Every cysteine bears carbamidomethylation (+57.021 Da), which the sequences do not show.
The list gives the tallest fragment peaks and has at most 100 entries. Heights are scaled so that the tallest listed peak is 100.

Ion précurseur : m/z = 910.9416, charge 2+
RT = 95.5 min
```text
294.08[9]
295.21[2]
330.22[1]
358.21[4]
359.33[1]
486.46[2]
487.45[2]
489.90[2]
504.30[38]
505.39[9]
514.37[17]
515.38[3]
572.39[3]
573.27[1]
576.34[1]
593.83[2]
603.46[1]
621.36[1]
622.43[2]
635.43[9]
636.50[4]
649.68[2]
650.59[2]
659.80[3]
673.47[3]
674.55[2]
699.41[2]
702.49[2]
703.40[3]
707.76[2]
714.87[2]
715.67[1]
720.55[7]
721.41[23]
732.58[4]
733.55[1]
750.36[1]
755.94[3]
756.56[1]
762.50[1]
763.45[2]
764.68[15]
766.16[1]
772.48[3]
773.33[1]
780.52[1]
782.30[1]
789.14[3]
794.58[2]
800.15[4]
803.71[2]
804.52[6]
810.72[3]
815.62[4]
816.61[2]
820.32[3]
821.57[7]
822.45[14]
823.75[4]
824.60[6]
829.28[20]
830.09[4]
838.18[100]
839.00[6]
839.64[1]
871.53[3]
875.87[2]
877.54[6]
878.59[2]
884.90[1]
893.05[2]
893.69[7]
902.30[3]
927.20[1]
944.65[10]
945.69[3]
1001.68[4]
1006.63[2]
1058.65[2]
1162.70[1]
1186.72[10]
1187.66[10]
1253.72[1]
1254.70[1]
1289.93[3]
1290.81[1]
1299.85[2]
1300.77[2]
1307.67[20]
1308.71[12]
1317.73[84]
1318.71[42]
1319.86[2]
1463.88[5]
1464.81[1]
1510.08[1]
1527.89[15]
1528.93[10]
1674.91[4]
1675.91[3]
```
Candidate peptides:
#1 SGGGVRPGFEGGQMPLFQ, 99%
PTMs: none
Theoretical neutral mass: 1819.8676 Da
Protein match: Large ribosomal subunit protein uL15 (rplO, P19946)
Species: Bacillus subtilis
Termini: one end was not made by the enzyme
Assigned peaks: y2 = 294.08 | b5 = 358.21 | b5 isotope = 359.33 | y4 = 504.30 | y4 isotope = 505.39 | b6 = 514.37 | b6 isotope = 515.38 | y5 = 635.43 | y5 isotope = 636.50 | y13^2 = 732.58 | y6 = 763.45 | b16^2 = 764.68 | y15^2 = 810.72 | b9 = 815.62 | b9 isotope = 816.61 | b17^2 = 838.18 | y8 = 877.54 | y8 isotope = 878.59 | b10 = 944.65 | b10 isotope = 945.69 | b11 = 1001.68 | y9 = 1006.63 | b12 = 1058.65 | b13 = 1186.72 | y12 = 1307.67 | y12 isotope = 1308.71 | b14 = 1317.73 | b14 isotope = 1318.71 | y13 = 1463.88 | y13 isotope = 1464.81 | b16 = 1527.89 | b16 isotope = 1528.93 | b17 = 1674.91 | b17 isotope = 1675.91

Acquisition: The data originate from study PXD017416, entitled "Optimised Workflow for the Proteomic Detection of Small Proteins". Source species: Bacillus subtilis subsp. subtilis str. 168. Experimental condition: strain: 168 trp+; material: cells; extract: trypsin digest; method: LTQ Orbitrap Elite, CID. Proteins were cut into peptides with trypsin. The peptide ions were fragmented by CID. Expect fragment mass errors of up to 0.5 m/z.